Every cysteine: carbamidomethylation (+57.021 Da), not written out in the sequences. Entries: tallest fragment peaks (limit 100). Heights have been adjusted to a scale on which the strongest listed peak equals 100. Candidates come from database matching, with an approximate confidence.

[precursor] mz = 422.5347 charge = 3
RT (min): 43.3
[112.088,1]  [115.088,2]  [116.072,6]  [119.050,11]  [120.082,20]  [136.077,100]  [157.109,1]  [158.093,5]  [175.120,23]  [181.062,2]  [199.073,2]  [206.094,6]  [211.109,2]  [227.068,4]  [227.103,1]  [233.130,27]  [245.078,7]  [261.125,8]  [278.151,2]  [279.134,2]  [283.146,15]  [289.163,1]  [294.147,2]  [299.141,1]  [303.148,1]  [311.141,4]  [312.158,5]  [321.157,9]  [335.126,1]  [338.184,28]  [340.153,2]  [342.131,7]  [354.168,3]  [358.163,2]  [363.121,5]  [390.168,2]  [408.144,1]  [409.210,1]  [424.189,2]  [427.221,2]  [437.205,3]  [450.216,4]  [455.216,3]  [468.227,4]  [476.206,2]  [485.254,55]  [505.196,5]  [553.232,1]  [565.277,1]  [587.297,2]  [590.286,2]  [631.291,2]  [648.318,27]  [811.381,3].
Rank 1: EDIPYYFYR (99%)
Bonds covered: 7 of 8
Source protein: Polyunsaturated fatty acid 5-lipoxygenase (ALOX5, P09917)
Residues: 464-472
Order not shown by the fragments: E1-D2
Assignments: Imm-Y (136.077); y3 (485.254); y2 (338.184); int. PY-CO (233.130); y4 (648.318); y1 (175.120); Imm-F (120.082); int. YF-CO (283.146); y2-NH3 (321.157); int. PY (261.125); b2 (245.078); y1-NH3 (158.093); int. YF (311.141); y3-NH3 (468.227); b2-H2O (227.068); y5 (811.381); b4-H2O (437.205); b4 (455.216); a4 (427.221); b3-H2O (340.153); b3 (358.163); y4-NH3 (631.291); int. PYY (424.189); y1-H2O (157.109); Imm-R-NH3 (112.088)

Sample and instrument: The specimen is from Homo sapiens. The proteins were cleaved with trypsin. Tandem mass spectra were obtained by HCD.